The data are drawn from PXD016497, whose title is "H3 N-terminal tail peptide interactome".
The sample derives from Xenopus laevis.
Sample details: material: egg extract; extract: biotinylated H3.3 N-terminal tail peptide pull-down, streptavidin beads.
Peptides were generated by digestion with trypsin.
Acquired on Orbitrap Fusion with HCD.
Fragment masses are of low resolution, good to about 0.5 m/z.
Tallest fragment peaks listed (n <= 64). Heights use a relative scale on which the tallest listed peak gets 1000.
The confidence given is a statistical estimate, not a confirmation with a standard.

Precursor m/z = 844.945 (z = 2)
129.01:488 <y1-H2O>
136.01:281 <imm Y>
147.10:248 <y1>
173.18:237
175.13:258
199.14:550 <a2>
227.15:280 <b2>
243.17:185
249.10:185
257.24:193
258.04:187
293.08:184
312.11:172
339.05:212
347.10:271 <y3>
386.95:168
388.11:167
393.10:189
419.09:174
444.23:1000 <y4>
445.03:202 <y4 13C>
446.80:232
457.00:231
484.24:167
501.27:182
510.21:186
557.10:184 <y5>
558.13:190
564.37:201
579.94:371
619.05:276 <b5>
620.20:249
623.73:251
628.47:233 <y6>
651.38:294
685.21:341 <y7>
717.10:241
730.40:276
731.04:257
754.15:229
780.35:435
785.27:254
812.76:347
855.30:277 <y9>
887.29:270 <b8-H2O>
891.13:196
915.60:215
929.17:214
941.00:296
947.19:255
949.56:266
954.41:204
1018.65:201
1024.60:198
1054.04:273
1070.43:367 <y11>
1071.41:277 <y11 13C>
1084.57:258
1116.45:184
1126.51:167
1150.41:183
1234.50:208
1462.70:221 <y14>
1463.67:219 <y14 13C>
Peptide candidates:
1. LIDNYSQAVGALPAEK	0.99
Modified residues: none
Monoisotopic mass: 1687.8781 Da
Explained intensity: 36%
Order taken from the database: D3-Y5, S6-Q7, A8-V9, A14-E15